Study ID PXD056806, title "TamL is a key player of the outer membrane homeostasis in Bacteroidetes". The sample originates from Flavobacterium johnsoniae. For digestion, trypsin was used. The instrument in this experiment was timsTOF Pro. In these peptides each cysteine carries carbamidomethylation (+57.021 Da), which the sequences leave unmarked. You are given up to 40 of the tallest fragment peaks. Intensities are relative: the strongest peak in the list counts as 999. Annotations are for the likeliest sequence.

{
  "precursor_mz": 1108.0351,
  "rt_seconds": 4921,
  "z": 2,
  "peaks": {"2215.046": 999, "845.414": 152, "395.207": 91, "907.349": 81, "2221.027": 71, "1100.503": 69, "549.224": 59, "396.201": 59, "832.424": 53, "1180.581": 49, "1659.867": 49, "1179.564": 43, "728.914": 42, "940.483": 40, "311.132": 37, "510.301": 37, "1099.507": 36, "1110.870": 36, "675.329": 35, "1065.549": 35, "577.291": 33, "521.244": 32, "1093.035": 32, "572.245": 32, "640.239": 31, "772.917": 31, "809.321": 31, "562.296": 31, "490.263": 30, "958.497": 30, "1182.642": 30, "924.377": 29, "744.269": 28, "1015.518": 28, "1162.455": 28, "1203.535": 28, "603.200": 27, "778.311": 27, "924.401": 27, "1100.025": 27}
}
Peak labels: 395.207 is y3 +GYR, 845.414 is y7, 958.497 is y8 +L, 1015.518 is y9 +G, 940.483 is y16(2+), 549.224 is b5, 924.377 is b8 +NNF, 907.349 is b8-NH3, 1099.507 is precursor-NH3(2+), 2215.046 is precursor
Hits:
#1 GDYNVNNFIYGLSSYIGYR - probable, 90%
Molecular formula: C102H143N25O31
Matched intensity: 58%
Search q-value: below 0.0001
Species: Flavobacterium johnsoniae
Measured neutral mass: 2214.056 Da